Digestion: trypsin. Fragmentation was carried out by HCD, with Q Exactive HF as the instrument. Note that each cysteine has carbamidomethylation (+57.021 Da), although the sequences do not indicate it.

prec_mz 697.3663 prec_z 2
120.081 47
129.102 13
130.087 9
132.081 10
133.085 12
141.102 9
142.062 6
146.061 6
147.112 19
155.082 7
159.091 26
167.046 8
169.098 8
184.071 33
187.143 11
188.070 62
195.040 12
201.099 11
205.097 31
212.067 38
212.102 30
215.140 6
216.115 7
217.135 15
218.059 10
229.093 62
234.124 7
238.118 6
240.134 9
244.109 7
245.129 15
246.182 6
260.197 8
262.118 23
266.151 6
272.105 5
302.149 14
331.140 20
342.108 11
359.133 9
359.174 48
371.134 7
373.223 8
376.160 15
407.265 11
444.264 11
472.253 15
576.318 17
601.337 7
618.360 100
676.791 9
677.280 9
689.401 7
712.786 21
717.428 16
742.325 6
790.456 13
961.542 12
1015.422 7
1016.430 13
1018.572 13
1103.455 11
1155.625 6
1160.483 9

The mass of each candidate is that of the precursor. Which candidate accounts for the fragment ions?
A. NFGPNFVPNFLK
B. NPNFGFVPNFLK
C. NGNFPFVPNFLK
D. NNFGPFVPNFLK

Answer: D
Ion types: b and y; matched: 6 for A, 6 for B, 6 for C and 9 for D.

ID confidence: near certain, 99%
Interpreted peaks: 120.08 immonium F | 129.10 y1-H2O | 130.09 y1-NH3 | 147.11 y1 | 201.10 a2 | 212.07 b2-NH3 | 229.09 b2 | 260.20 y2 | 302.15 FGP internal | 359.13 b3-NH3 | 359.17 PNF internal | 376.16 b3 | 407.27 y3 | 472.25 PNFL internal | 601.34 y5-NH3 | 618.36 y5 | 717.43 y6 | 961.54 y8 | 1018.57 y9